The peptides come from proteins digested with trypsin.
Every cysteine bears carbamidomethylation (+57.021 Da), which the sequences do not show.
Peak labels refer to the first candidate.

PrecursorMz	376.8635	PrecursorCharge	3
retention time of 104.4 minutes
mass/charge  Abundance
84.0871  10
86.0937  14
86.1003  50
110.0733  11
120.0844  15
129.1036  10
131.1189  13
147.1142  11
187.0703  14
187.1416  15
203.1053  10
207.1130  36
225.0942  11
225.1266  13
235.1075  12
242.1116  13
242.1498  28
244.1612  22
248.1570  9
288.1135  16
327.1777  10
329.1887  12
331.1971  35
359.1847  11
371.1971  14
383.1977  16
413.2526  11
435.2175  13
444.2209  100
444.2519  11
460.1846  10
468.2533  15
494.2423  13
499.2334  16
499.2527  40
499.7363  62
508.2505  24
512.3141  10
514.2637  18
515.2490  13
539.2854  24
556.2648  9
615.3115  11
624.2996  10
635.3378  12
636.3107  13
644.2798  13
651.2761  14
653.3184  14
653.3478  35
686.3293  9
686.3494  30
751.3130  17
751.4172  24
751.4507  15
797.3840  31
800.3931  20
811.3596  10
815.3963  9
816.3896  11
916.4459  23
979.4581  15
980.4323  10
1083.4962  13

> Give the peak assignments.
444.2209,y8²⁺
499.7363,y9-NH3²⁺
499.2527,y9-H2O²⁺
207.1130,int SF-CO
653.3478,y6
331.1971,y3
242.1498,b2
508.2505,y9²⁺
539.2854,y5
244.1612,y2
800.3931,y7
468.2533,y4
86.0937,Imm-L/I
225.1266,b2-NH3
435.2175,y8-H2O²⁺
636.3107,y6-NH3
235.1075,int SF
635.3378,y6-H2O
110.0733,Imm-H
147.1142,y1
129.1036,y1-H2O
327.1777,y6²⁺

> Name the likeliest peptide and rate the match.
LQSFNAHSPK (0.99)

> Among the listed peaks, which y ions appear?
y1, y2, y3, y4, y5, y6, y7, y8 and y9.